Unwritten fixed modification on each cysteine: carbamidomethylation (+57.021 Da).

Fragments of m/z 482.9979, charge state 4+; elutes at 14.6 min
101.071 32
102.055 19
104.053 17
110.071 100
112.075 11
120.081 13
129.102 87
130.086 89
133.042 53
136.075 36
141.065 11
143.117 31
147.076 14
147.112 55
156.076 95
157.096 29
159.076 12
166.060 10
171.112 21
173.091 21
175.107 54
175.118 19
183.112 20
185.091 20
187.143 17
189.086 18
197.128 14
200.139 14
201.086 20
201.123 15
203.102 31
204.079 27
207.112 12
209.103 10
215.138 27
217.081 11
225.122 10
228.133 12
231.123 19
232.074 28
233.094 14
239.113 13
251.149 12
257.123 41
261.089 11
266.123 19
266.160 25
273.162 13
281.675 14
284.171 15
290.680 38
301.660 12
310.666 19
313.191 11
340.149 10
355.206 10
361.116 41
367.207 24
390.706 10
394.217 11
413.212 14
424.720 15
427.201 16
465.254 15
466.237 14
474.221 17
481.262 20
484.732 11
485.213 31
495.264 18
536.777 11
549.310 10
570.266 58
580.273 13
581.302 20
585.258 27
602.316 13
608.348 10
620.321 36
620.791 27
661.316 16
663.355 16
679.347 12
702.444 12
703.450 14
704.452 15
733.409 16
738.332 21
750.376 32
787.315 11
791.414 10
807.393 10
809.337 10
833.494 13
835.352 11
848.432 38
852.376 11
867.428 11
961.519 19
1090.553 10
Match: KHQTLCAEIDIHQAHK
Confidence: 99%
Mods: only the fixed ones; Calculated monoisotopic mass: 1927.9687 Da; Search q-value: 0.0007; Measured neutral mass: 1927.962 Da; Residues whose order the peaks leave open: K1-H2, H12-Q13
Explained peaks:
  101.07 immonium Q
  102.06 immonium E
  110.07 immonium H
  129.10 y1-H2O
  130.09 y1-NH3
  133.04 immonium C(cam)
  147.11 y1
  266.16 b2
  284.17 y2
  310.67 y5²⁺
  355.21 y3
  361.12 int CAE
  367.21 y6²⁺
  394.22 b3
  424.72 y7²⁺
  465.25 y4-H2O
  466.24 y4-NH3
  474.22 int HQAH
  481.26 y8²⁺
  484.73 b8²⁺
  495.26 b4
  536.78 y9-H2O²⁺
  581.30 y10²⁺
  608.35 b5
  620.32 y5
  661.32 y11²⁺
  733.41 y6
  848.43 y7
  961.52 y8
  1090.55 y9

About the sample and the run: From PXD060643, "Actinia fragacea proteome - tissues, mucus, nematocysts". Sample source (organism): Actinia fragacea. Sample details: extract: SDT buffer protein extract, trypsin digest. The proteins had been digested by trypsin. The spectra come from Q Exactive HF, and fragmentation was by HCD.